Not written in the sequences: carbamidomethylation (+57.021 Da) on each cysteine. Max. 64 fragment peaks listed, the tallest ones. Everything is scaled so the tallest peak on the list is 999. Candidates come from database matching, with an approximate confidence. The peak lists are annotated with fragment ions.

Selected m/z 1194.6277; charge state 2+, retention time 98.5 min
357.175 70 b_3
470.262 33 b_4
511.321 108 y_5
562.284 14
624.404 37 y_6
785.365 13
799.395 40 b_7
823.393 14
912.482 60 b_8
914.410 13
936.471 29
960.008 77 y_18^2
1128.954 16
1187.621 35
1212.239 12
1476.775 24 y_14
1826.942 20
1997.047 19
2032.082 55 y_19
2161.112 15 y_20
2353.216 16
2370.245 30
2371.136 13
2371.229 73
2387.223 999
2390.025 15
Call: NLEIPTMISTTGFDIMLPGLPK
Probability correct: 90%
Theoretical neutral mass: 2387.2480 Da; Precursor error: -3.0 ppm; Bonds covered: 7 of 21; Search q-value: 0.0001; Precursor neutral mass: 2387.241 Da

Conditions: Digest: trypsin. For these measurements the instrument was timsTOF Pro.